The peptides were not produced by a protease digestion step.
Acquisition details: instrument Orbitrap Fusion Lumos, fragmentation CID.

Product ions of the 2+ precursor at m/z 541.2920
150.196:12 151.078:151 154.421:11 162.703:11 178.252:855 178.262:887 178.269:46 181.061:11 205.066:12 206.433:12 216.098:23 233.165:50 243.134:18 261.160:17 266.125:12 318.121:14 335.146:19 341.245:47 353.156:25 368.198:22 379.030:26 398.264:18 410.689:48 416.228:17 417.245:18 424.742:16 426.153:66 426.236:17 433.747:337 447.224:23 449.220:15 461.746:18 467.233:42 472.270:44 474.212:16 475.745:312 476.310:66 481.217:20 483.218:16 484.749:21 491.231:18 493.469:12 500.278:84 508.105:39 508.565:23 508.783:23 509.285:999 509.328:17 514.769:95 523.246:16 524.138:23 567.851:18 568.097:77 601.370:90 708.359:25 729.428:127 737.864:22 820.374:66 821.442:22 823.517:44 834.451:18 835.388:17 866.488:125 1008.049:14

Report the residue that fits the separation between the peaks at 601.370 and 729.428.
A difference of 128.058 is observed; it matches glutamine (Q), residue mass 128.059.

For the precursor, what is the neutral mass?
The neutral mass is 1080.569 Da, from (m/z − 1.00728) × 2.

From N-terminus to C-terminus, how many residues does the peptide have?
Residue count: 9.

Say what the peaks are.
601.370 -> y5, 729.428 -> y6 +Q, 866.488 -> y7 +H, 433.747 -> y7(2+), 216.098 -> b2 +SQ, 353.156 -> b3 +H, 481.217 -> b4 +Q, 708.359 -> b6 +AR, 821.442 -> b7 +I, 475.745 -> b8(2+) +E, 243.134 -> y2-18, 424.742 -> y7-18(2+), 335.146 -> b3-18, 467.233 -> b8-17(2+)

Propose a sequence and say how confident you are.
SQHQARIEI
Confidence in the match: very high, 99%

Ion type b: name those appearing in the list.
b2, b3, b4, b6, b7 and b8.

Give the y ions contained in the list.
y5, y6 and y7.